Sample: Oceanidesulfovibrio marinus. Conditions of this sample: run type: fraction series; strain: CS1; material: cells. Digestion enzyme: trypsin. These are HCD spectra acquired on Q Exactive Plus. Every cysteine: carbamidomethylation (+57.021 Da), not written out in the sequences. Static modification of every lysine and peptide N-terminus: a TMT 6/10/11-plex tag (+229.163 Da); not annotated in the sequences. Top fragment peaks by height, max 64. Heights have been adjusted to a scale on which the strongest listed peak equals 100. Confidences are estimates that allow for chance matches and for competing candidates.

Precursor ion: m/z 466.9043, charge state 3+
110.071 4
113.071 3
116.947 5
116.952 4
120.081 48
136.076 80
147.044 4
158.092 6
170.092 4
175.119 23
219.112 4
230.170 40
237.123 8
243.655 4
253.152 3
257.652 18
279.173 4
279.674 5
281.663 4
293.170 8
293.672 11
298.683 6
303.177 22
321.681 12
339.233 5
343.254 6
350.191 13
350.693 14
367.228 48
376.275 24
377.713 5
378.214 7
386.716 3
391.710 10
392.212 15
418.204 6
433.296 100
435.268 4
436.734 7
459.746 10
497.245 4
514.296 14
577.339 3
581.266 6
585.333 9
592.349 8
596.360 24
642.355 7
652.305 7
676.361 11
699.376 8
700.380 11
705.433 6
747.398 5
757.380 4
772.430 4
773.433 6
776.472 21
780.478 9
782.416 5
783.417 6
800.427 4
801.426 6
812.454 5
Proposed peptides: {"FQGGGAAYDQR": "99%"}
Modified residues: only the fixed ones
Monoisotopic mass: 1397.6891 Da
Share of listed intensity explained: 32%
Backbone bonds with an ion: 6 of 10
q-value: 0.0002
Precursor neutral mass: 1397.691 Da
Ions assigned:
120.081 → Imm-F
136.076 → Imm-Y
158.092 → y1-NH3
175.119 → y1
230.170 → whole tag
303.177 → y2
418.204 → y3
581.266 → y4
652.305 → y5
676.361 → b5
747.398 → b6
800.427 → b7-H2O
Probably co-isolated: HFAGGTYGK/3 at m/z 465.93, with y1 376.275, y2 433.296, b2 514.296, b3 585.333, y3 596.360, b4 642.355, b5 699.376